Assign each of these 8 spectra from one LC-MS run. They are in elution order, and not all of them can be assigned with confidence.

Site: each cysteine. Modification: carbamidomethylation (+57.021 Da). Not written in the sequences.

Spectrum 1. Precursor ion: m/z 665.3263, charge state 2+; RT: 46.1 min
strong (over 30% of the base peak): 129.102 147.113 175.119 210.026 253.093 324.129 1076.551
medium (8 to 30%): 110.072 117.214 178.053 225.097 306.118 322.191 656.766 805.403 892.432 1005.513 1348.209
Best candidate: DHAISSDLSQQK at M+1 - 0.90
Molecular formula: C54H89N17O22
Explained intensity: 71%
Neutral mass: 1328.638 Da (M+1 peak)
Stretches of unproven order: D1-H2, S6-Q11
Peak labels:
m/z 253.09: b2
m/z 324.13: b3
m/z 129.10: y1-H2O
m/z 1076.55: y10
m/z 147.11: y1
m/z 110.07: immonium H
m/z 892.43: y8
m/z 225.10: a2
m/z 1005.51: y9
m/z 805.40: y7
m/z 306.12: b3-H2O

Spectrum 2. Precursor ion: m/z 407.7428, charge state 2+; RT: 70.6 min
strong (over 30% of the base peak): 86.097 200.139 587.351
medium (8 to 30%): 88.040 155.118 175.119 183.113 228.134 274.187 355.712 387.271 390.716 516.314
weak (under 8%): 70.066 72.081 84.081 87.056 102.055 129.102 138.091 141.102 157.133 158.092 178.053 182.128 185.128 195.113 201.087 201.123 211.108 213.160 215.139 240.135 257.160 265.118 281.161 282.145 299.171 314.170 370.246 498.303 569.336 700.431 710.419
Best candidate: NLAEIVR - 0.99
Molecular formula: C35H63N11O11
Explained intensity: 77%
Neutral mass: 813.471 Da
Peptide ends: one end was not made by the enzyme
Stretches of unproven order: none
Peak labels:
m/z 200.14: a2
m/z 587.35: y5
m/z 86.10: immonium L/I
m/z 516.31: y4
m/z 387.27: y3
m/z 228.13: b2
m/z 175.12: y1
m/z 274.19: y2
m/z 257.16: y2-NH3
m/z 299.17: b3
m/z 87.06: a1
m/z 314.17: int LAE
m/z 498.30: y4-H2O
m/z 211.11: b2-NH3
m/z 72.08: immonium V
m/z 201.09: int AE
m/z 157.13: int LA-CO
m/z 185.13: int LA
m/z 569.34: y5-H2O
m/z 370.25: y3-NH3
m/z 282.15: b3-NH3
m/z 158.09: y1-NH3
m/z 281.16: b3-H2O
m/z 213.16: int IV
m/z 700.43: y6
m/z 102.06: immonium E

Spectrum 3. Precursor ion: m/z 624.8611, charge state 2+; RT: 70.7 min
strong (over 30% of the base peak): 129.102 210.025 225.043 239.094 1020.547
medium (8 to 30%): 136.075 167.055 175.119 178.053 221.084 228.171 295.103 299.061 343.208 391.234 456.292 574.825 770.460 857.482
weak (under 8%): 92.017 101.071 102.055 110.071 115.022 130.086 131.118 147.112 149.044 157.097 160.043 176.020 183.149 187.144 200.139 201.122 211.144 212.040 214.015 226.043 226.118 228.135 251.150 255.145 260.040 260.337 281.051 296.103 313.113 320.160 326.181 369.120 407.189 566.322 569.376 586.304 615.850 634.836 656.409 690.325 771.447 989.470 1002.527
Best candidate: VKYSNSILPAR at M+1 - 0.99
Molecular formula: C56H94N16O16
Explained intensity: 31%
Neutral mass: 1247.708 Da (M+1 peak)
Stretches of unproven order: S4-N5, P9-A10
Peak labels:
m/z 1020.55: y9
m/z 857.48: y8
m/z 228.17: b2
m/z 343.21: y3
m/z 136.08: immonium Y
m/z 574.83: y10²⁺
m/z 175.12: y1
m/z 391.23: b3
m/z 456.29: y4
m/z 656.41: y6
m/z 569.38: y5
m/z 326.18: y3-NH3
m/z 1002.53: y9-H2O
m/z 211.14: b2-NH3
m/z 615.85: prec-NH3²⁺

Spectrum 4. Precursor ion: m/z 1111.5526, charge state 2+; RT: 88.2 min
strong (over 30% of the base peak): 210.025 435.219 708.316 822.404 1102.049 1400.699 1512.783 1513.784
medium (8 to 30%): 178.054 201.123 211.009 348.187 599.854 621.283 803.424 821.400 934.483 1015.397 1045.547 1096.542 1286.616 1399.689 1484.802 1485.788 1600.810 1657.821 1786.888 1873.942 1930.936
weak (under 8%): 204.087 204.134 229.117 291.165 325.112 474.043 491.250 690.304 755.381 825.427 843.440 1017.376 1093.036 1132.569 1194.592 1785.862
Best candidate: SLIEENRGQCVLISGESGSGK at M+2 - 0.90
Molecular formula: C90H154N28O35S
Explained intensity: 47%
Neutral mass: 2221.091 Da (M+2 peak)
Stretches of unproven order: S1-L2, I3-V11, G15-E16, G20-K21
Peak labels:
m/z 708.32: y8
m/z 1513.78: b13 M+1
m/z 435.22: y5
m/z 1512.78: b13
m/z 1400.70: b12 M+1
m/z 822.40: y9 M+1
m/z 621.28: y7
m/z 821.40: y9
m/z 934.48: y10
m/z 1286.62: b11
m/z 1399.69: b12
m/z 348.19: y4
m/z 201.12: b2
m/z 291.17: y3
m/z 690.30: y8-H2O
m/z 204.13: y2

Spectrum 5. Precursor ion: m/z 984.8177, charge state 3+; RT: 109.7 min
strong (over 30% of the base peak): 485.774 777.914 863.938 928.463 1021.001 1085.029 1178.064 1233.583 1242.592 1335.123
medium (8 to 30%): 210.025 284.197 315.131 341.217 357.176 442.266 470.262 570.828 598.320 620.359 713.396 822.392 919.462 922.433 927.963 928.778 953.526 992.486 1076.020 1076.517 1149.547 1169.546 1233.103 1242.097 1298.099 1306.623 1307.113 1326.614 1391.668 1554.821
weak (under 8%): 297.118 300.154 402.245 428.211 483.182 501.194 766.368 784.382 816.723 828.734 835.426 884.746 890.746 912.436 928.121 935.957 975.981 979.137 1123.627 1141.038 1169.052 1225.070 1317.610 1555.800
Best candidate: GLIGEQGEQGEQGDEGEVGIP(+15.99)GRLENLR - 0.70
Neutral mass: 2951.431 Da
Peak labels:
m/z 1178.06: y22²⁺
m/z 1021.00: y19²⁺
m/z 1335.12: y25²⁺
m/z 485.77: y8²⁺
m/z 1242.59: y23²⁺ M+1
m/z 1085.03: y20²⁺
m/z 928.46: y17²⁺ M+1
m/z 863.94: y16²⁺
m/z 1233.58: y23-NH3²⁺
m/z 777.91: y14²⁺
m/z 1242.10: y23²⁺
m/z 1076.52: y20-NH3²⁺
m/z 570.83: y10²⁺
m/z 1149.55: y21²⁺
m/z 992.49: y18²⁺
m/z 927.96: y17²⁺
m/z 1306.62: y24²⁺
m/z 713.40: y13²⁺
m/z 620.36: y11²⁺
m/z 1326.61: y25-NH3²⁺
m/z 357.18: int LEN
m/z 919.46: y17-NH3²⁺
m/z 315.13: int GEQ
m/z 1391.67: y26²⁺
m/z 1233.10: y23-H2O²⁺
m/z 470.26: b5
m/z 284.20: b3
m/z 953.53: y8-NH3
m/z 442.27: a5
m/z 1169.55: y22-NH3²⁺
m/z 1076.02: y20-H2O²⁺
m/z 1554.82: y14
m/z 341.22: b4
m/z 598.32: b6
m/z 1298.10: y24-NH3²⁺
m/z 835.43: y15²⁺
m/z 300.15: int IGE
m/z 402.25: y3
m/z 912.44: b9
m/z 979.14: prec-NH3³⁺
m/z 784.38: b8
m/z 1123.63: y10-NH3
m/z 1141.04: y21-NH3²⁺
m/z 1169.05: y22-H2O²⁺
m/z 428.21: int IGEQ
m/z 766.37: b8-H2O
m/z 297.12: int GEQ-H2O

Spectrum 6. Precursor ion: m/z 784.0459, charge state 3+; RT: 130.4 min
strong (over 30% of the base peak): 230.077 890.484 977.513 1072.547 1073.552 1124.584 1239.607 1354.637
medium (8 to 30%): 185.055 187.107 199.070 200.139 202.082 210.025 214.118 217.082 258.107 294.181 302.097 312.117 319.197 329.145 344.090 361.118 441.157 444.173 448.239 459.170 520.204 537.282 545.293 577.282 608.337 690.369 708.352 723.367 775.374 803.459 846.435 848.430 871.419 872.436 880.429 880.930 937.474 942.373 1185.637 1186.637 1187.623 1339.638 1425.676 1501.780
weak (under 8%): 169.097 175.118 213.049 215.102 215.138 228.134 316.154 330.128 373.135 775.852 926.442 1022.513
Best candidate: DNMATSDLSDILPEDVEEKVK at M+2 - 0.60
Neutral mass: 2349.116 Da (M+2 peak)
Peak labels:
m/z 1073.55: y9 M+1
m/z 230.08: b2
m/z 1072.55: y9
m/z 1186.64: y10 M+1
m/z 202.08: a2
m/z 361.12: b3
m/z 1185.64: y10
m/z 344.09: b3-NH3
m/z 213.05: b2-NH3

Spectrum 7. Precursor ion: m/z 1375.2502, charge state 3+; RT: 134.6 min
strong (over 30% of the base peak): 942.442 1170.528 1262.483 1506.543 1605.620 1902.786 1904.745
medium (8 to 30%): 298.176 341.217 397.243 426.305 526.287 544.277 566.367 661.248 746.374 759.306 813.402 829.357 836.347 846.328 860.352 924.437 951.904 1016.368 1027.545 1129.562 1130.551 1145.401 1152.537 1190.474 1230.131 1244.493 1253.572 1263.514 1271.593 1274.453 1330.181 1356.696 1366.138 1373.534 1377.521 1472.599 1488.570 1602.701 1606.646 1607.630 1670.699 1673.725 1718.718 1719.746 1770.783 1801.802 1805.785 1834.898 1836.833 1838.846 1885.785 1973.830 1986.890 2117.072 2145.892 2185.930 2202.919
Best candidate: LGLGIDEDEPM(+15.99)TTDDAQSAGDAPSLVEDTEDASHMEEVD at M+3 - 0.50; or LGLGIDEDEPMTTDDAQSAGDAP(+15.99)SLVEDTEDASHMEEVD at M+3 - 0.20; or LGLGIDEDEP(+15.99)MTTDDAQSAGDAPSLVEDTEDASHMEEVD at M+3 - 0.15
Positional isomers that this scan does not fully resolve.
Neutral mass: 4122.729 Da (M+3 peak)
Peak labels (best match):
m/z 1902.79: y17
m/z 1506.54: y13
m/z 942.44: b9
m/z 1605.62: y14
m/z 1262.48: y11
m/z 1377.52: y12
m/z 1488.57: y13-H2O
m/z 951.90: y17²⁺
m/z 813.40: b8
m/z 2145.89: y20
m/z 924.44: b9-H2O
m/z 759.31: y6
m/z 298.18: int PSL
m/z 1244.49: y11-H2O
m/z 341.22: b4
m/z 1973.83: y18
m/z 397.24: int PSLV
m/z 526.29: int PSLVE
m/z 846.33: y7
m/z 1718.72: y15

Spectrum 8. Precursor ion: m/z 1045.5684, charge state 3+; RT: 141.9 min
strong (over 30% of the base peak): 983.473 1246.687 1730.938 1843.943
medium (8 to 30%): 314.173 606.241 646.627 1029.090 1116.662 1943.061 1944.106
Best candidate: AELACVYASLILVDDDVAVTGEKINTILK at M+1 - 0.60
Neutral mass: 3133.683 Da (M+1 peak)
Peak labels:
m/z 1730.94: y16
m/z 1943.06: y18
m/z 1116.66: y10
m/z 314.17: b3

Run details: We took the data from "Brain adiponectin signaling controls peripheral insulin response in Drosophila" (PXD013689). Organism(s): Drosophila melanogaster. Co-immunoprecipitation mass spectrometry was used to find endogenous interactors of the Drosophila adiponectin receptor (AdipoR). Myc-tagged AdipoR was pulled down with anti-Myc beads from larvae that express it ubiquitously. Wild-type larvae and larvae expressing an unrelated Myc-tagged seven-pass membrane protein (Smo-myc) served as negative controls, and co-expression with human adiponectin served as a positive control, each in triplicate. Sample details: material: whole larvae lysate; extract: anti-Myc immunoprecipitation. Proteins were subjected to digestion with trypsin. Tandem mass spectra were obtained on Q Exactive.